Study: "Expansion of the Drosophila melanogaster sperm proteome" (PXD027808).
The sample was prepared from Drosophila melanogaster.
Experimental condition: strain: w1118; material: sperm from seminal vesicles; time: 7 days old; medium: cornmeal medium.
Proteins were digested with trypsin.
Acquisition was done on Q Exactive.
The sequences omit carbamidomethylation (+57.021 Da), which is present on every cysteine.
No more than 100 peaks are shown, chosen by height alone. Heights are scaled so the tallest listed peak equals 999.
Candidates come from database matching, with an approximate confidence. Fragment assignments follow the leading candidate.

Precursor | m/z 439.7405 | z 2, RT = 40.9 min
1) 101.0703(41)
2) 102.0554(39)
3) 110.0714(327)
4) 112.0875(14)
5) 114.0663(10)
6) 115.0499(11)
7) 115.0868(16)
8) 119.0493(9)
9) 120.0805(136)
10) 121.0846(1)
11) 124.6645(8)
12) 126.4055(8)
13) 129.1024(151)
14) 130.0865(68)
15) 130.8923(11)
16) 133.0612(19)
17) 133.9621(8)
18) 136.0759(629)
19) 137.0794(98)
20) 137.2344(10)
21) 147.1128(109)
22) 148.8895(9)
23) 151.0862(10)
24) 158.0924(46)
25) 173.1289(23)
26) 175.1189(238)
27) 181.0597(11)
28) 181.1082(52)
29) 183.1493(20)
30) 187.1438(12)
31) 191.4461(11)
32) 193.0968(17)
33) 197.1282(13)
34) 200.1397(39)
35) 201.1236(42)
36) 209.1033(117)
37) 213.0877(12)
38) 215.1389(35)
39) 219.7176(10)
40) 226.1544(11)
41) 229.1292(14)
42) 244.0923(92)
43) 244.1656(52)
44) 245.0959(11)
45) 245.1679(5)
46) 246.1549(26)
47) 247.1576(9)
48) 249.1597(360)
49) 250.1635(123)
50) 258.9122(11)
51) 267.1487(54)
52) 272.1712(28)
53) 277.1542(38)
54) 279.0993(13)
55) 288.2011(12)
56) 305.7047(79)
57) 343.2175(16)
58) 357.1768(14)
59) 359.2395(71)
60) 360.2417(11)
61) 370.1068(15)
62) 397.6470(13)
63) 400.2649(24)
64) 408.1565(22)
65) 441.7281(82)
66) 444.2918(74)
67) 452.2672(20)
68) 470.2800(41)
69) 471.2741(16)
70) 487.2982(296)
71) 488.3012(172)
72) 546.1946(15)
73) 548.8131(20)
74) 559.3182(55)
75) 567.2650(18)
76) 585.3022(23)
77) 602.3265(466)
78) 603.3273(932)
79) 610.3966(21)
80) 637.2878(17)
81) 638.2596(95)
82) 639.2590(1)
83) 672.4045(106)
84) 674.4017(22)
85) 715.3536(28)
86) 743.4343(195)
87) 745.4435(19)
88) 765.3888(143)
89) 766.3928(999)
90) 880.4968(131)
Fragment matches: [(175.1189, "y1"), (246.1549, "y2"), (359.2395, "y3"), (487.2982, "y4"), (602.3265, "y5"), (765.3888, "y6"), (277.1542, "b2"), (158.0924, "y1-NH3"), (229.1292, "y2-NH3"), (585.3022, "y5-NH3"), (249.1597, "a2"), (357.1768, "internal DQL"), (101.0703, "imm. Q"), (112.0875, "imm. R-NH3"), (136.0759, "imm. Y"), (137.0794, "imm. Y iso1"), (247.1576, "y2 iso1"), (250.1635, "a2 iso1"), (360.2417, "y3 iso1"), (488.3012, "y4 iso1")]
Rank 1: IYDQLAR (99%)
Chemical formula: C39H63N11O12 | Precursor error: +0.8 ppm | Bond coverage: 6 of 6 | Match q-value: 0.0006 | Source protein: Glutactin (Glt, P33438) | Residues: 391-397